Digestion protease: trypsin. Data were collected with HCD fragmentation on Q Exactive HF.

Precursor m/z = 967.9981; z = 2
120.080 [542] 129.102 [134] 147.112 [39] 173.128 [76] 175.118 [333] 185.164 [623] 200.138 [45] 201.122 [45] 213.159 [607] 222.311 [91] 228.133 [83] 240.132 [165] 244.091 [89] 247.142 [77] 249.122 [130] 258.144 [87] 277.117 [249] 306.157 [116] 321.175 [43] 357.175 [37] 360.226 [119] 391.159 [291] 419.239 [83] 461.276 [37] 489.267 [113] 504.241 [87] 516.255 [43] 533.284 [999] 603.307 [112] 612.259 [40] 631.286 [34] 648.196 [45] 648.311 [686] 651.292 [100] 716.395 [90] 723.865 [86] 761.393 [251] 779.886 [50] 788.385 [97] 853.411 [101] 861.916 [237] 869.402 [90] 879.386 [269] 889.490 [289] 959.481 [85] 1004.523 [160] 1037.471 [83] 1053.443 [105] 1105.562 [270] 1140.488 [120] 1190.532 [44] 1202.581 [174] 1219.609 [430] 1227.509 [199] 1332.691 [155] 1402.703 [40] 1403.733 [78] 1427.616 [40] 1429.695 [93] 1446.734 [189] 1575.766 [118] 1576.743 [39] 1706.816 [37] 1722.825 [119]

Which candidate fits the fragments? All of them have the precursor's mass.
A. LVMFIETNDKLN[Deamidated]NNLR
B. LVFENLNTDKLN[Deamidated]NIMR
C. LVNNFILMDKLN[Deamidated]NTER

LVFENLNTDKLN[Deamidated]NIMR, option B.

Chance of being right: 0.99
Fragment assignments: imm. F (120.080) | y1+ (175.118) | a2+ (185.164) | internal NL-CO (200.138) | b2+ (213.159) | internal NL (228.133) | internal EN (244.091) | internal VF (247.142) | internal FE-CO (249.122) | internal FE (277.117) | y2+ (306.157) | internal ENL (357.175) | b3+ (360.226) | internal FEN (391.159) | y3+ (419.239) | a4+ (461.276) | b4+ (489.267) | internal FENL (504.241) | y4-NH3+ (516.255) | y4+ (533.284) | b5+ (603.307) | y5-NH3+ (631.286) | y5+ (648.311) | b6+ (716.395) | y12++ (723.865) | y6+ (761.393) | y13-NH3++ (779.886) | y13++ (788.385) | y14-NH3++ (853.411) | y14++ (861.916) | y7+ (889.490) | precursor-NH3++ (959.481) | y8+ (1004.523) | y9+ (1105.562) | y10-NH3+ (1202.581) | y10+ (1219.609) | y11+ (1332.691) | b12+ (1402.703) | y12-NH3+ (1429.695) | y12+ (1446.734) | y13+ (1575.766) | y14+ (1722.825)